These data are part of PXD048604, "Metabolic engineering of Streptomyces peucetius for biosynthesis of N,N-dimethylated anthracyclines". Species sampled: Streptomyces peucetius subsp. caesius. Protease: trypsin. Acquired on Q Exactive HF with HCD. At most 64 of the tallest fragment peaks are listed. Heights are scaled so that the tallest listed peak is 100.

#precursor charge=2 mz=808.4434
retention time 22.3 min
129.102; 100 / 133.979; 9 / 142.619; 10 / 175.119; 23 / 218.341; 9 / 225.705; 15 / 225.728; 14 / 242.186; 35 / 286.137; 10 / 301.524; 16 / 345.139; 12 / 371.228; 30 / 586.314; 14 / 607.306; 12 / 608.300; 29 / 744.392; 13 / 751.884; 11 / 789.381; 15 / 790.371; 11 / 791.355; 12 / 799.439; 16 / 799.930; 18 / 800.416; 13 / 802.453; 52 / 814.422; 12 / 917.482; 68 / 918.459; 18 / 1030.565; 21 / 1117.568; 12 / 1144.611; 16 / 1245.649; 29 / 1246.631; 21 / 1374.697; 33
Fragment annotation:
m/z 129.10: y1-H2O
m/z 917.48: y8
m/z 802.45: y7
m/z 242.19: b2
m/z 1374.70: y12
m/z 371.23: b3
m/z 1245.65: y11
m/z 1030.57: y9
m/z 799.93: parent-NH3 2+
m/z 1144.61: y10
m/z 799.44: parent-H2O 2+
m/z 586.31: b5
m/z 814.42: b7
m/z 345.14: internal-ETN
Candidate sequences:
  LKETNLN(deam)NNSALRK: 0.90
Modified residues: deamidation on N7
Calculated monoisotopic mass: 1614.8689 Da
Error: +2.0 ppm
Explained intensity: 63%
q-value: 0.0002
Protein match: Lysyl oxidase family protein (OGH68_17655, A0ABY6IB94)
Species: Streptomyces peucetius
Precursor neutral mass: 1614.872 Da